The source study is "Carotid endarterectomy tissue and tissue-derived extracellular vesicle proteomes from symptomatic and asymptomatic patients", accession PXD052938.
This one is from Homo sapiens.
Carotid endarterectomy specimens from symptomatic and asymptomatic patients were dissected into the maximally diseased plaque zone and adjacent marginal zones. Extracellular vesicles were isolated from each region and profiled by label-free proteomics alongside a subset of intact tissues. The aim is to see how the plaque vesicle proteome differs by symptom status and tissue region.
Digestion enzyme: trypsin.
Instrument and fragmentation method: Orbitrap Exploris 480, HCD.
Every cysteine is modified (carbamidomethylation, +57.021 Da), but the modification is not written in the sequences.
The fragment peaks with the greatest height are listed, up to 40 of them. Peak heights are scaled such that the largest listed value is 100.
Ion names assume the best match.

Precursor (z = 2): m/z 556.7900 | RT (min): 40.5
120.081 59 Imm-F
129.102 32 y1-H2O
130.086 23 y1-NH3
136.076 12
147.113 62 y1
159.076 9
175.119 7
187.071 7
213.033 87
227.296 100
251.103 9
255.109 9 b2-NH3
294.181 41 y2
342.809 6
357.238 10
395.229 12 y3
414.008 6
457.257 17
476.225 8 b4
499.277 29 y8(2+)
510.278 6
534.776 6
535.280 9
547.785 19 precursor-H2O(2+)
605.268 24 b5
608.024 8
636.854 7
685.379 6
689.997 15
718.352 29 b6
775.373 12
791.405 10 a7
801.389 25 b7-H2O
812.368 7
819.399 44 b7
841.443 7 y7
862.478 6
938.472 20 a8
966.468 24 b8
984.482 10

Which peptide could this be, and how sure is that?
DRGFELTFK [99%]